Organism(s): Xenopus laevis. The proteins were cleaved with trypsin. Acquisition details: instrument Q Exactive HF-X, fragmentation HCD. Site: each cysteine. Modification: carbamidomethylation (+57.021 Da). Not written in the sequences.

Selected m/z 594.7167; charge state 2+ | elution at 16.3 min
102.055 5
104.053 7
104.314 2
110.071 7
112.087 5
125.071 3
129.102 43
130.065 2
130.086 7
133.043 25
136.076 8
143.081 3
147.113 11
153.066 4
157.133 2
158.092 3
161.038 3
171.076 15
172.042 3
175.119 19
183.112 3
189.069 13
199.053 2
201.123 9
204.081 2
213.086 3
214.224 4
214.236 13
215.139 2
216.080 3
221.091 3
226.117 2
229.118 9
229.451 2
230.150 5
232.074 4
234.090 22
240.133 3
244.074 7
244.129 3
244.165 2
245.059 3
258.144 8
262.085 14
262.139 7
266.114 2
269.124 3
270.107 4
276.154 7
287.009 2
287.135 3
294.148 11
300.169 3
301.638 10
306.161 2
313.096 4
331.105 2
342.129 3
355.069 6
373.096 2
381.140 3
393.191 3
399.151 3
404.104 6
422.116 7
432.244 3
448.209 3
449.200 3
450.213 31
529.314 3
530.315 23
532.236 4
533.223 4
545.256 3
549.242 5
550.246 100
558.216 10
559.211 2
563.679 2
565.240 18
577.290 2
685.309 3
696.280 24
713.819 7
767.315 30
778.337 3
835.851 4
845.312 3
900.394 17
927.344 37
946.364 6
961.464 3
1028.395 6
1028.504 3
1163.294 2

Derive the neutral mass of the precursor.
The value is 1187.419 Da, the product of (m/z − 1.00728) and 2.

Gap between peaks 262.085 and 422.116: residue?
A difference of 160.031 is observed; it matches cysteine (C) with carbamidomethylation, residue mass 160.031.

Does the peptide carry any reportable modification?
No.

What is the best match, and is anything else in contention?
CTCAMDGSMR (firm, 99%)

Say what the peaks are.
ion	m/z
immonium M	104.05
immonium R-NH3	112.09
a1	133.04
y1-NH3	158.09
y1	175.12
a2	234.09
b2-H2O	244.07
b2	262.09
y2	306.16
y3	393.19
b3-H2O	404.10
b3	422.12
y4	450.21
y5	565.24
y6	696.28
y7	767.32
y8	927.34
y9	1028.40

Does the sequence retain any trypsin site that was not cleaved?
Missed sites: 0.

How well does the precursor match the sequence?
We calculate m/z 594.7169, so the error is -0.3 ppm.